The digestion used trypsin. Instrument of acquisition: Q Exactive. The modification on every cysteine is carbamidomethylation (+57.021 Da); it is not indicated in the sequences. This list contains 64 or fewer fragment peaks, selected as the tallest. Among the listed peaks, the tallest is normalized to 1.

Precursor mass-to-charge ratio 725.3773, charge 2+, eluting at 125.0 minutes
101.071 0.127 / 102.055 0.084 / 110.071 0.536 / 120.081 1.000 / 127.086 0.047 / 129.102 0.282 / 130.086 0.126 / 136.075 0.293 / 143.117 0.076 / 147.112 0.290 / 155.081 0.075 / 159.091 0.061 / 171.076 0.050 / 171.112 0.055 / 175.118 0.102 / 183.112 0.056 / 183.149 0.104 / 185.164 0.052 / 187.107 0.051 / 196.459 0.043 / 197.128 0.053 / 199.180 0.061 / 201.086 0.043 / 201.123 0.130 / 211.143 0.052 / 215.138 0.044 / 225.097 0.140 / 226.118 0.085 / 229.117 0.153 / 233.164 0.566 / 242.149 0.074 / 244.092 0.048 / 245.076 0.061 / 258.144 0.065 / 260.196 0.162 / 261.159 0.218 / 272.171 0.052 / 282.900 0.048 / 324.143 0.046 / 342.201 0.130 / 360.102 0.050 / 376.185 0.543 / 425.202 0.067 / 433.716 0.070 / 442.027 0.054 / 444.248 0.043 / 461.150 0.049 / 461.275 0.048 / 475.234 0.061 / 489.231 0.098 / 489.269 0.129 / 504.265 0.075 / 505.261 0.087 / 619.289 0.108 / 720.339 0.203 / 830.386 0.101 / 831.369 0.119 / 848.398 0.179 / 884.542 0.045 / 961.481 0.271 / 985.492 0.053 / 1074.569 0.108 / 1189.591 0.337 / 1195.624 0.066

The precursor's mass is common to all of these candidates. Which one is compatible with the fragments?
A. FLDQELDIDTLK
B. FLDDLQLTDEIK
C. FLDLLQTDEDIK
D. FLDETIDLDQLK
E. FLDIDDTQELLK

C, i.e. FLDLLQTDEDIK. For the b and y ions, the match counts are 6 for A, 7 for B, 12 for C, 6 for D and 8 for E.

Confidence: 99%
Peak assignments: y1 (147.112), y2 (260.196), y4 (504.265), y5 (619.289), y6 (720.339), y7 (848.398), y8 (961.481), y9 (1074.569), y10 (1189.591), b2 (261.159), b3 (376.185), b4 (489.269), y1-H2O (129.102), y1-NH3 (130.086), y7-H2O (830.386), y7-NH3 (831.369), a2 (233.164), a4 (461.275), LD-CO internal (201.123), LD internal (229.117), LQ internal (242.149), DE internal (245.076), LDL internal (342.201), DED internal (360.102), TDED internal (461.150), imm. Q (101.071), imm. E (102.055), imm. F (120.081)